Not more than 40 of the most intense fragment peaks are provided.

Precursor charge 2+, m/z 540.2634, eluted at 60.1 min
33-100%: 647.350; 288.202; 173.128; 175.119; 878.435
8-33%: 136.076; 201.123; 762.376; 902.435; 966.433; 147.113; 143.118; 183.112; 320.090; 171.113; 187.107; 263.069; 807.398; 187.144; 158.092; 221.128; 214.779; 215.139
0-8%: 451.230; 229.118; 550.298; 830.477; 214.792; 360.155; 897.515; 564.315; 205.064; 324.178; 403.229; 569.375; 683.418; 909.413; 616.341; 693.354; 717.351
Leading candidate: LGM[Oxidation]DPFDLR
How sure: confident, 99%
Formula: C47H74N12O15S
Backbone bonds with an ion: 8 of 8
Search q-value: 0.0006
Assignments: 143.118: a2 | 158.092: y1-NH3 | 171.113: b2 | 175.119: y1 | 201.123: internal DL-CO | 205.064: internal GM[Oxidation] | 229.118: internal DL | 263.069: internal M[Oxidation]D | 288.202: y2 | 320.090: internal GM[Oxidation]D | 324.178: y5++ | 360.155: internal DPF | 403.229: y3 | 550.298: y4 | 647.350: y5 | 762.376: y6 | 902.435: y8-CH4SO | 909.413: y7 | 966.433: y8

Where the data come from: The digestion used trypsin. Data were collected on Q Exactive.